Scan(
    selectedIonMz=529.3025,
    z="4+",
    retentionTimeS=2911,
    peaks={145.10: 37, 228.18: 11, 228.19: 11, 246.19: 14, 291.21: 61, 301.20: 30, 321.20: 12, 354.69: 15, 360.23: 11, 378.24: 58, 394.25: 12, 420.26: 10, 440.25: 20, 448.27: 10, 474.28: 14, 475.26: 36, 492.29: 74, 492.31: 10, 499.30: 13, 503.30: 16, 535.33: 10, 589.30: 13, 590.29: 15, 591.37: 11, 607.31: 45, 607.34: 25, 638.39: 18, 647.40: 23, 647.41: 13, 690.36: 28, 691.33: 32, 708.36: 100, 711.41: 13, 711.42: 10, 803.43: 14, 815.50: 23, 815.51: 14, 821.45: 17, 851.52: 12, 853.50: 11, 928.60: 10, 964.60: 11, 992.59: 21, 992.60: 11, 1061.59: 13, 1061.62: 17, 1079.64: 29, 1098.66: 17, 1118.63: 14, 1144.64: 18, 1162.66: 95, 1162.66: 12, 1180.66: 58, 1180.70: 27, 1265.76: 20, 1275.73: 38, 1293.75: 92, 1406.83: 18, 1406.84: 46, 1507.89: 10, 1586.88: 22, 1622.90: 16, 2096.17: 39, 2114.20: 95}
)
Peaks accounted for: y1 (291.21), y2 (378.24), y3 (492.29), y4 (607.31), y5 (708.36), y5++ (354.69), y6 (821.45), b3 (711.41), b5++ (440.25), b6 (992.59), b7 (1079.64), b8 (1180.66), b9 (1293.75), b10 (1406.83), b11 (1507.89), b12 (1622.90), y2-H2O (360.23), y3-H2O (474.28), y3-NH3 (475.26), y4-H2O (589.30), y4-NH3 (590.29), y5-H2O (690.36), y5-NH3 (691.33), y6-H2O (803.43), b3-CH4SO (647.41), b5-CH4SO (815.50), b7-H2O (1061.62), b8-H2O (1162.66), b9-H2O (1275.73)
Proposed peptide: (+144.10)-M(+15.99)FK(+144.10)PALSTIITDNSK(+144.10) [confident, 99%]
Matched intensity: 60%
Bond coverage: 11 of 14
Stretches of unproven order: M1-K3, P4-A5

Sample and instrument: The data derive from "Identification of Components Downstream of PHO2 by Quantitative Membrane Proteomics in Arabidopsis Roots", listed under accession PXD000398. Sample organism: Arabidopsis thaliana. The study searched for proteins downstream of the ubiquitin-conjugating enzyme PHO2 in Arabidopsis roots. It used iTRAQ-labelled quantitative membrane proteomics, comparing wild type and the pho2 mutant under two phosphate growth conditions, with SCX-fractionated replicate sets. Root membrane proteins were digested with trypsin, labelled with iTRAQ 4-plex and fractionated by SCX. LC-MS/MS ran on a Waters Q-TOF Premier (replicate 1) or an AB SCIEX TripleTOF 5600 (replicates 2 and 3). Protein cleavage by trypsin. For these measurements the instrument was TripleTOF 5600.